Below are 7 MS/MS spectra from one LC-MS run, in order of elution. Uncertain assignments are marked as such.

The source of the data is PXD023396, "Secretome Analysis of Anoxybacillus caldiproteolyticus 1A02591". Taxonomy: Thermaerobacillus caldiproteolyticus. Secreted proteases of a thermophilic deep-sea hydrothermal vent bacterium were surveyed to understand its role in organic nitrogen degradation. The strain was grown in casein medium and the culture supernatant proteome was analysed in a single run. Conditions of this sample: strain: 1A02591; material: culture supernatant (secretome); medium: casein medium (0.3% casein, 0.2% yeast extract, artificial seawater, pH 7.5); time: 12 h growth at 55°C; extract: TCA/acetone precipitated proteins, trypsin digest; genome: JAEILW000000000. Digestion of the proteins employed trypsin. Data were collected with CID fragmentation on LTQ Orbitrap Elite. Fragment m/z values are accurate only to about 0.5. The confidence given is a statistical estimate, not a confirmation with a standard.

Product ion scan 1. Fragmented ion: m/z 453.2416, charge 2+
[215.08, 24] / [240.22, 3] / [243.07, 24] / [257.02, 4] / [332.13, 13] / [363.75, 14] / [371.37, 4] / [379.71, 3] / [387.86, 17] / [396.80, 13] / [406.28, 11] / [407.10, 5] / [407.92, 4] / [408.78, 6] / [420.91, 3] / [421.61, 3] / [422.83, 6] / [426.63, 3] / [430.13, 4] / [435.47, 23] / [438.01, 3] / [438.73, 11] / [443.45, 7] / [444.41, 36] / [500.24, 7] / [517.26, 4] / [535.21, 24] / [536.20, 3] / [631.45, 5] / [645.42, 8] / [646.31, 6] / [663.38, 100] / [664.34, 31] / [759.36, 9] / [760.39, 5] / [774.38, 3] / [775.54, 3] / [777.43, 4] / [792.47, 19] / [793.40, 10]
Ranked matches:
* IEKEMQK (very likely)
Calculated monoisotopic mass: 904.4688 Da
Identified fragments:
[215.08, 24] <a_2> / [240.22, 3] <n/a> / [243.07, 24] <b_2> / [257.02, 4] <n/a> / [332.13, 13] <y_5++> / [363.75, 14] <n/a> / [371.37, 4] <b_3> / [379.71, 3] <n/a> / [387.86, 17] <y_6-H2O++> / [396.80, 13] <y_6++> / [406.28, 11] <y_3> / [407.10, 5] <n/a> / [407.92, 4] <n/a> / [408.78, 6] <n/a> / [420.91, 3] <n/a> / [421.61, 3] <n/a> / [422.83, 6] <n/a> / [426.63, 3] <n/a> / [430.13, 4] <n/a> / [435.47, 23] <n/a> / [438.01, 3] <n/a> / [438.73, 11] <n/a> / [443.45, 7] <n/a> / [444.41, 36] <parent-H2O++> / [500.24, 7] <b_4> / [517.26, 4] <y_4-H2O> / [535.21, 24] <y_4> / [536.20, 3] <y_4 13C> / [631.45, 5] <b_5> / [645.42, 8] <y_5-H2O> / [646.31, 6] <n/a> / [663.38, 100] <y_5> / [664.34, 31] <y_5 13C> / [759.36, 9] <b_6> / [760.39, 5] <b_6 13C> / [774.38, 3] <y_6-H2O> / [775.54, 3] <n/a> / [777.43, 4] <n/a> / [792.47, 19] <y_6> / [793.40, 10] <y_6 13C>

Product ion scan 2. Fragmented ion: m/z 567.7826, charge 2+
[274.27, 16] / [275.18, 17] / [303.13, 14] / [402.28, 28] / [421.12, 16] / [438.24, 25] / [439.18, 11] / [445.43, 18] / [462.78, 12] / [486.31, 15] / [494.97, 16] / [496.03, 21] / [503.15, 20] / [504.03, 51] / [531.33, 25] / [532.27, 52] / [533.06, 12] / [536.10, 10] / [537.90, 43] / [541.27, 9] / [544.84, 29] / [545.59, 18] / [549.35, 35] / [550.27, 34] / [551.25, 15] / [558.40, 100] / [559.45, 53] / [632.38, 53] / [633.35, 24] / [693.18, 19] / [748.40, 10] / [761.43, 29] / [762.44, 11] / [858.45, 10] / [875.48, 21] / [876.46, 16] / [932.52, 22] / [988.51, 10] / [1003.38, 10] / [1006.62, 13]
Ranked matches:
* AGMNETEVRK (near certain)
Calculated monoisotopic mass: 1133.5499 Da
Identified fragments:
[274.27, 16] <n/a> / [275.18, 17] <n/a> / [303.13, 14] <y_2> / [402.28, 28] <y_3> / [421.12, 16] <n/a> / [438.24, 25] <y_7++> / [439.18, 11] <n/a> / [445.43, 18] <n/a> / [462.78, 12] <n/a> / [486.31, 15] <n/a> / [494.97, 16] <b_9++ or y_8-H2O++> / [496.03, 21] <n/a> / [503.15, 20] <b_5> / [504.03, 51] <y_8++> / [531.33, 25] <y_4> / [532.27, 52] <y_9++> / [533.06, 12] <n/a> / [536.10, 10] <n/a> / [537.90, 43] <n/a> / [541.27, 9] <n/a> / [544.84, 29] <n/a> / [545.59, 18] <n/a> / [549.35, 35] <n/a> / [550.27, 34] <n/a> / [551.25, 15] <n/a> / [558.40, 100] <parent-H2O++> / [559.45, 53] <n/a> / [632.38, 53] <y_5> / [633.35, 24] <y_5 13C> / [693.18, 19] <n/a> / [748.40, 10] <n/a> / [761.43, 29] <y_6> / [762.44, 11] <y_6 13C> / [858.45, 10] <y_7-NH3> / [875.48, 21] <y_7> / [876.46, 16] <n/a> / [932.52, 22] <n/a> / [988.51, 10] <b_9 or y_8-H2O> / [1003.38, 10] <n/a> / [1006.62, 13] <y_8>

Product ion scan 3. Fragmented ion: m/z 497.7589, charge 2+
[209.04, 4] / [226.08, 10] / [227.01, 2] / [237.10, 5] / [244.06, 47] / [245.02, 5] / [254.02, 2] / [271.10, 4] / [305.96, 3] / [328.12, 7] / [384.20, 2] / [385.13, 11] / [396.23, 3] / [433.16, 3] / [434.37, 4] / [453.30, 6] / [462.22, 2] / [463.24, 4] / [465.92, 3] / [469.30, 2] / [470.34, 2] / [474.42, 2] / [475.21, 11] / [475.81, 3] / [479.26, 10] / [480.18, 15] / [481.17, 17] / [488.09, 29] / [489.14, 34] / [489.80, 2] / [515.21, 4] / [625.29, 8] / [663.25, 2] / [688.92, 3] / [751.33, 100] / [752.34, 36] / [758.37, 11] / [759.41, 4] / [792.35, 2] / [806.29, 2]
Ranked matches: unidentified

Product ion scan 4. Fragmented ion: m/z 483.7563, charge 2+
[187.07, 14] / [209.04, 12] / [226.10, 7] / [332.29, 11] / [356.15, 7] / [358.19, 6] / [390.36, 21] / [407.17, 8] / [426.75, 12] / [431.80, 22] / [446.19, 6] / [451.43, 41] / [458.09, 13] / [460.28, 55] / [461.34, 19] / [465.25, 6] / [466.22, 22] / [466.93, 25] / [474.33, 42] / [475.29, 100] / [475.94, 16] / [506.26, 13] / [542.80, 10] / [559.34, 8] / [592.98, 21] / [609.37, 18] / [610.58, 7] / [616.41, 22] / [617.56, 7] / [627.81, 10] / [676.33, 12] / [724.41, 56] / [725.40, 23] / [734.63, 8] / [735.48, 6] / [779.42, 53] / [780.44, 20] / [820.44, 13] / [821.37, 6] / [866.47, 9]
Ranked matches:
* NKDYWLK (very likely)
Calculated monoisotopic mass: 965.4971 Da
Identified fragments:
[187.07, 14] <n/a> / [209.04, 12] <n/a> / [226.10, 7] <b_2-NH3> / [332.29, 11] <n/a> / [356.15, 7] <n/a> / [358.19, 6] <b_3> / [390.36, 21] <n/a> / [407.17, 8] <n/a> / [426.75, 12] <y_6++> / [431.80, 22] <n/a> / [446.19, 6] <y_3> / [451.43, 41] <n/a> / [458.09, 13] <n/a> / [460.28, 55] <n/a> / [461.34, 19] <n/a> / [465.25, 6] <n/a> / [466.22, 22] <n/a> / [466.93, 25] <n/a> / [474.33, 42] <parent-H2O++> / [475.29, 100] <n/a> / [475.94, 16] <n/a> / [506.26, 13] <n/a> / [542.80, 10] <n/a> / [559.34, 8] <n/a> / [592.98, 21] <n/a> / [609.37, 18] <y_4> / [610.58, 7] <n/a> / [616.41, 22] <n/a> / [617.56, 7] <n/a> / [627.81, 10] <n/a> / [676.33, 12] <n/a> / [724.41, 56] <y_5> / [725.40, 23] <y_5 13C> / [734.63, 8] <n/a> / [735.48, 6] <n/a> / [779.42, 53] <n/a> / [780.44, 20] <n/a> / [820.44, 13] <b_6> / [821.37, 6] <b_6 13C> / [866.47, 9] <n/a>

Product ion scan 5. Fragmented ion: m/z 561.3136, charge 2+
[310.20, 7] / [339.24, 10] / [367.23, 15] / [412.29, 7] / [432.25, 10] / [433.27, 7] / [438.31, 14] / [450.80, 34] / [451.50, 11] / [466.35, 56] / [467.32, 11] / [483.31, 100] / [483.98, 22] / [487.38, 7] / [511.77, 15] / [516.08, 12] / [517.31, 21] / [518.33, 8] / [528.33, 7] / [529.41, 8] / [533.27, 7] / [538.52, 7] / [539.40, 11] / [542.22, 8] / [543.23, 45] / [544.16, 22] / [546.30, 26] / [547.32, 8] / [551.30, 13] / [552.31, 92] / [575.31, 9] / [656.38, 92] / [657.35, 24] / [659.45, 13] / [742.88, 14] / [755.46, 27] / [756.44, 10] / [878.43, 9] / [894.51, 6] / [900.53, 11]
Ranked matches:
* VGPIVPGEEPK (very likely)
Calculated monoisotopic mass: 1120.6128 Da
Identified fragments:
[310.20, 7] <n/a> / [339.24, 10] <a_4> / [367.23, 15] <b_4> / [412.29, 7] <n/a> / [432.25, 10] <n/a> / [433.27, 7] <n/a> / [438.31, 14] <n/a> / [450.80, 34] <n/a> / [451.50, 11] <n/a> / [466.35, 56] <b_5> / [467.32, 11] <b_5 13C> / [483.31, 100] <y_9++> / [483.98, 22] <n/a> / [487.38, 7] <n/a> / [511.77, 15] <y_10++> / [516.08, 12] <n/a> / [517.31, 21] <n/a> / [518.33, 8] <n/a> / [528.33, 7] <n/a> / [529.41, 8] <n/a> / [533.27, 7] <n/a> / [538.52, 7] <n/a> / [539.40, 11] <n/a> / [542.22, 8] <y_5-NH3> / [543.23, 45] <n/a> / [544.16, 22] <n/a> / [546.30, 26] <n/a> / [547.32, 8] <n/a> / [551.30, 13] <n/a> / [552.31, 92] <parent-H2O++> / [575.31, 9] <n/a> / [656.38, 92] <y_6> / [657.35, 24] <y_6 13C> / [659.45, 13] <n/a> / [742.88, 14] <n/a> / [755.46, 27] <y_7> / [756.44, 10] <y_7 13C> / [878.43, 9] <b_9> / [894.51, 6] <n/a> / [900.53, 11] <n/a>

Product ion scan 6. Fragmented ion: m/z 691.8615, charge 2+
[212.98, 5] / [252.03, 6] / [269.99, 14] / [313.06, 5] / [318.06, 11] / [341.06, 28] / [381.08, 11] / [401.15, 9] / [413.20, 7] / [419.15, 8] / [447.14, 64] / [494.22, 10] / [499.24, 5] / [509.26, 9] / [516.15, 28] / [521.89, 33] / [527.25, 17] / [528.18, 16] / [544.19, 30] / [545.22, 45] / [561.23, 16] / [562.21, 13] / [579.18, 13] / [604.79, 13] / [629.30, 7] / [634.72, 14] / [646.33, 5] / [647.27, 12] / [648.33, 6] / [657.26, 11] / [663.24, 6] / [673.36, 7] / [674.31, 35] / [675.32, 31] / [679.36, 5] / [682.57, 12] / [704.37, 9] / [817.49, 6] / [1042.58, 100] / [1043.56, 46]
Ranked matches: unassigned

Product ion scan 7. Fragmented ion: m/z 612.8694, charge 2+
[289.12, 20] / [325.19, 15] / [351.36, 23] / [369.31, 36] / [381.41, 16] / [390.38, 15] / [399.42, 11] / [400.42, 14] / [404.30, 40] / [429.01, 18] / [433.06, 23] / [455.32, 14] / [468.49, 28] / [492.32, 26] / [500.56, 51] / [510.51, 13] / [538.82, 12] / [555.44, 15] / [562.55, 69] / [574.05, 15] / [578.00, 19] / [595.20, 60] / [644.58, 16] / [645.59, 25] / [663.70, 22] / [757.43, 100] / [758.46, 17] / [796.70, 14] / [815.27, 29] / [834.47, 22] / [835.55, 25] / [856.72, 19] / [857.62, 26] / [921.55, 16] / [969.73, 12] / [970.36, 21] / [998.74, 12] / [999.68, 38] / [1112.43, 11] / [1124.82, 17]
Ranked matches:
* TPGLVINELLR (likely)
Identified fragments:
[289.12, 20] <n/a> / [325.19, 15] <n/a> / [351.36, 23] <b_4-H2O> / [369.31, 36] <b_4> / [381.41, 16] <n/a> / [390.38, 15] <n/a> / [399.42, 11] <n/a> / [400.42, 14] <n/a> / [404.30, 40] <n/a> / [429.01, 18] <y_7++> / [433.06, 23] <n/a> / [455.32, 14] <n/a> / [468.49, 28] <b_5> / [492.32, 26] <n/a> / [500.56, 51] <n/a> / [510.51, 13] <n/a> / [538.82, 12] <n/a> / [555.44, 15] <n/a> / [562.55, 69] <y_10++> / [574.05, 15] <n/a> / [578.00, 19] <n/a> / [595.20, 60] <n/a> / [644.58, 16] <y_5> / [645.59, 25] <n/a> / [663.70, 22] <n/a> / [757.43, 100] <y_6> / [758.46, 17] <y_6 13C> / [796.70, 14] <n/a> / [815.27, 29] <n/a> / [834.47, 22] <n/a> / [835.55, 25] <n/a> / [856.72, 19] <y_7> / [857.62, 26] <n/a> / [921.55, 16] <n/a> / [969.73, 12] <y_8> / [970.36, 21] <n/a> / [998.74, 12] <n/a> / [999.68, 38] <n/a> / [1112.43, 11] <n/a> / [1124.82, 17] <n/a>